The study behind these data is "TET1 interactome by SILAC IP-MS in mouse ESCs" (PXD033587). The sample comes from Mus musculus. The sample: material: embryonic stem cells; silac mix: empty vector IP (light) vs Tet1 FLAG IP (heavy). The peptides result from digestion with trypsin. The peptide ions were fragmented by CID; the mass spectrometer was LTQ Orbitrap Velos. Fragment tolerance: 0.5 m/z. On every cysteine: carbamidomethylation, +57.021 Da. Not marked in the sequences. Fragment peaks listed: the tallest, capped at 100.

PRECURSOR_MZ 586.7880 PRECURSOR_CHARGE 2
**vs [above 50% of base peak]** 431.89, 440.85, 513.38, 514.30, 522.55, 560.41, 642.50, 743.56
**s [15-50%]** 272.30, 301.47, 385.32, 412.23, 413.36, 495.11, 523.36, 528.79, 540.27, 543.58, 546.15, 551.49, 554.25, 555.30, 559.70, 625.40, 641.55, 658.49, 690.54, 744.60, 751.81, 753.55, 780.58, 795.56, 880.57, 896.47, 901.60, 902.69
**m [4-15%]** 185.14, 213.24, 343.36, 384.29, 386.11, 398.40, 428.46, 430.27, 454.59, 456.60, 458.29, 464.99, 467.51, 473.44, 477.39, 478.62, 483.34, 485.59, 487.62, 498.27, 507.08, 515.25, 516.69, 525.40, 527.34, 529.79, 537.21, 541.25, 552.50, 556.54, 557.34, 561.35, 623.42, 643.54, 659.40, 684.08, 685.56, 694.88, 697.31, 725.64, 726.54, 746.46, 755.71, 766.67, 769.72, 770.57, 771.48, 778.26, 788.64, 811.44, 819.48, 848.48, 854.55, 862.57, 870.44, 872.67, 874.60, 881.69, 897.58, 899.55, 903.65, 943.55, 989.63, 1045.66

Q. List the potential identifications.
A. EYHTQEISR[+10.0083]
Confidence: 0.99
Not ruled out: n/a

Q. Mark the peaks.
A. y1 (185.14), y2 (272.30), y3 (385.32), y4 (514.30), y5 (642.50), y6 (743.56), y7 (880.57), y7²⁺ (440.85), y8²⁺ (522.55), b3 (430.27), b7 (901.60), b3-H2O (412.23), b4-H2O or y8-H2O²⁺ (513.38), b3-H2O M+1 (413.36), y4 M+1 (515.25), y5 M+1 (643.54), y6 M+1 (744.60), y7 M+1 (881.69)

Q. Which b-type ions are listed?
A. b3 and b7.